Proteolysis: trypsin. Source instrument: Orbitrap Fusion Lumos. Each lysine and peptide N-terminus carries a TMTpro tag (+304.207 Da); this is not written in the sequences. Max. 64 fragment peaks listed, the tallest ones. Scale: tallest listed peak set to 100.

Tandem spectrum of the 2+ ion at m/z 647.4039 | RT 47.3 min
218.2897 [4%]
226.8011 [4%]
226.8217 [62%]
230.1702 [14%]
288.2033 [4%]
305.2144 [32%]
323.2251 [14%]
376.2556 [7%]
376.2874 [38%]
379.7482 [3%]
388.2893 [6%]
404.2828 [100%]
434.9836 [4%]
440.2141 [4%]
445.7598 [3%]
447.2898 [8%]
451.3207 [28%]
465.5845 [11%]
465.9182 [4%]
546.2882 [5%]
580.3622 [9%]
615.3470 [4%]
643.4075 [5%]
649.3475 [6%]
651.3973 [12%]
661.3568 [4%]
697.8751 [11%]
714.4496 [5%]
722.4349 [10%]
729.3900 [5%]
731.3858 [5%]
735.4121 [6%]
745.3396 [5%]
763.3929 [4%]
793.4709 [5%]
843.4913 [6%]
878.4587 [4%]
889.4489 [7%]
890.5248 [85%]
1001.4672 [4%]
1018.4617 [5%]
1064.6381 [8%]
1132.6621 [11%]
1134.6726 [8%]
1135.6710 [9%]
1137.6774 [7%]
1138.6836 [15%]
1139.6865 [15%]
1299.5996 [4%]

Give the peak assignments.
451.3207 y1 +K | 580.3622 y2 +E | 651.3973 y3 +A | 722.4349 y4 +A | 793.4709 y5 +A | 890.5248 y6 +P | 404.2828 b1 +V | 643.4075 b4 +PAA | 714.4496 b5 +A | 843.4913 b6 +E | 376.2874 a1 | 440.2141 int(PAAAE) | 305.2144 intact tag

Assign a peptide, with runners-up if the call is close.
VPAAAEK
Match confidence: very strong, 99%